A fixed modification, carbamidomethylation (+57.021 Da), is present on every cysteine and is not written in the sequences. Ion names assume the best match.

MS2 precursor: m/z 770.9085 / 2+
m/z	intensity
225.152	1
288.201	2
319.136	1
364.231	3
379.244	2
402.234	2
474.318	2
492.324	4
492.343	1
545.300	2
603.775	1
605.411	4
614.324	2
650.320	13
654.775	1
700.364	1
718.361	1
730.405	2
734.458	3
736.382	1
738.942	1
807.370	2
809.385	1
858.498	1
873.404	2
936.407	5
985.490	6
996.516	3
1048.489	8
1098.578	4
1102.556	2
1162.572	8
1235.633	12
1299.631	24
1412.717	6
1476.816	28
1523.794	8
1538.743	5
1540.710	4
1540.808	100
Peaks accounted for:
288.201  y2 +IR
545.300  y4 +QE
807.370  y6 +M[+15.9949]D
936.407  y7 +E
1162.572  y9 +IL
1299.631  y10 +H
650.320  y10^2
1412.717  y11 +L
379.244  b3 +KLH
492.324  b4 +I
605.411  b5 +L
734.458  b6 +E
996.516  b8 +M[+15.9949]D
985.490  y8-CH4SO
1098.578  y9-CH4SO
1235.633  y10-CH4SO
474.318  b4-H2O
1540.808  prec
364.231  int LHI
Suggested sequence: KLHILEM[+15.9949]DQEIR [0.99]
PTMs: oxidation on M7
Bond coverage: 8 of 11
Measured neutral mass: 1539.802 Da
Residues whose order the peaks leave open: M7-D8, Q9-E10, I11-R12

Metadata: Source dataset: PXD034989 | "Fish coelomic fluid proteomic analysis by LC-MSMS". Protease for the digest: trypsin. Measurements were performed with timsTOF Pro as the instrument.